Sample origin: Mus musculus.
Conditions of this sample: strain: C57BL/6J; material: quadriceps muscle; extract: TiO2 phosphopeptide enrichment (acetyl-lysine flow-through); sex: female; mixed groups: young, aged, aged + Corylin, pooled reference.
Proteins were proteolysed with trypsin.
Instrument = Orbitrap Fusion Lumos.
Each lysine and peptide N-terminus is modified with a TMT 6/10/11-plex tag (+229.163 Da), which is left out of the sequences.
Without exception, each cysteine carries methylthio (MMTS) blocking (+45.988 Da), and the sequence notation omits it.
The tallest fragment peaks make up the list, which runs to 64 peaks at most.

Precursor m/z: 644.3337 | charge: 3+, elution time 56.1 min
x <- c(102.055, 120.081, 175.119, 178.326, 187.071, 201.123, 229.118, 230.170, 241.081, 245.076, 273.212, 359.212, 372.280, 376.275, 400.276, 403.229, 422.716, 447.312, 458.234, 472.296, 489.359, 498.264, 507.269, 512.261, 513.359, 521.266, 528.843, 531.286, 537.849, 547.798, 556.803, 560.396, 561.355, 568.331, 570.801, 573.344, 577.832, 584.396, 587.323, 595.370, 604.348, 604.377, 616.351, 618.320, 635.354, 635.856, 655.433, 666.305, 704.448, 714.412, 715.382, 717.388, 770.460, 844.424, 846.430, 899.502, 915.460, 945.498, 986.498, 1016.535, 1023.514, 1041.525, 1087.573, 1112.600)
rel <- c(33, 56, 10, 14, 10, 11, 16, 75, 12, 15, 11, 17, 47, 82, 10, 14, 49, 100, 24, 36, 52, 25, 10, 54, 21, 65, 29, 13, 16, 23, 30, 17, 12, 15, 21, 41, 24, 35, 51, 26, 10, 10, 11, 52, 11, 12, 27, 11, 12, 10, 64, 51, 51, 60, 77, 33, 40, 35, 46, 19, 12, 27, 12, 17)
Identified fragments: 403.229 y3 | 531.286 y4 | 618.320 y5 | 717.388 y6 | 846.430 y7 | 945.498 y8 | 1016.535 y9 | 1087.573 y10 | 359.212 b1 | 472.296 b2 | 587.323 b3 | 715.382 b4 | 844.424 b5 | 915.460 b6 | 986.498 b7 | 102.055 Imm-E | 230.170 cleaved tag
Best hit: EIDQEAAVEVSQLRD, 99%
Chemical formula: C78[13C]4H136N21[15N]O31 | Theoretical neutral mass: 1929.9846 Da | Bonds covered: 12 of 14 | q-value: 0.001 | Observed mass: 1929.979 Da | Cleavage: one end was not made by the enzyme | Order taken from the database: L13-D15